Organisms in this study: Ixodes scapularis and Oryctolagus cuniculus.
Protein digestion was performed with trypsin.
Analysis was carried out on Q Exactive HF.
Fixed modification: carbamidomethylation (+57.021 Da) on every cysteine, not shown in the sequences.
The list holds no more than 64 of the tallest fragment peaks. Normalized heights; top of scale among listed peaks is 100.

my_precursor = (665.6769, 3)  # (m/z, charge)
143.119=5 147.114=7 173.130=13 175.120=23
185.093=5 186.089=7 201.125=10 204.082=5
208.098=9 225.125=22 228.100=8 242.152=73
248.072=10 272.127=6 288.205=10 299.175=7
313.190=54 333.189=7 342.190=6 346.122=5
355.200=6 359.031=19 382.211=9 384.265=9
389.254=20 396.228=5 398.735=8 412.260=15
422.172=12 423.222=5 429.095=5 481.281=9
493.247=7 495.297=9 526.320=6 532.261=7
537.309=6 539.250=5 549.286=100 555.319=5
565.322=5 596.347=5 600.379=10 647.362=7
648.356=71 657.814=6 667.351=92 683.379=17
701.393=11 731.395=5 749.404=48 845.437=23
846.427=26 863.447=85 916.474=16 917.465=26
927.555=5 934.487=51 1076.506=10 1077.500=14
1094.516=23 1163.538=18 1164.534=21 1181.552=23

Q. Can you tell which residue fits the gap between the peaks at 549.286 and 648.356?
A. gap=99.070; residue=valine (V); residue mass=99.068

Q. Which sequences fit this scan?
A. LQAVTTSLSCANTVCTLR
ID confidence: 99%
Other contenders: nothing close

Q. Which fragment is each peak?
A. 173.130 VT-CO internal, 175.120 y1, 186.089 AN internal, 201.125 VT internal, 225.125 b2-NH3, 242.152 b2, 248.072 SC internal, 288.205 y2, 299.175 QAV internal, 313.190 b3, 346.122 CAN internal, 384.265 a4, 389.254 y3, 412.260 b4, 423.222 y7-H2O²⁺, 495.297 b5-H2O, 532.261 y4-NH3, 539.250 y9-NH3²⁺, 549.286 y4, 596.347 b6-H2O, 648.356 y5, 683.379 b7-H2O, 701.393 b7, 731.395 y6-H2O, 749.404 y6, 845.437 y7-H2O, 846.427 y7-NH3, 863.447 y7, 916.474 y8-H2O, 917.465 y8-NH3, 934.487 y8, 1076.506 y9-H2O, 1077.500 y9-NH3, 1094.516 y9, 1163.538 y10-H2O, 1164.534 y10-NH3, 1181.552 y10

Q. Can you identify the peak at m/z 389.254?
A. Assignment for m/z 389.254: y3, i.e. the last 3 residues (TLR), charge 1+.

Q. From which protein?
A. Ricinusin, putative (IscW_ISCW023901, B7QMQ5, Ixodes scapularis), residues 63 to 80.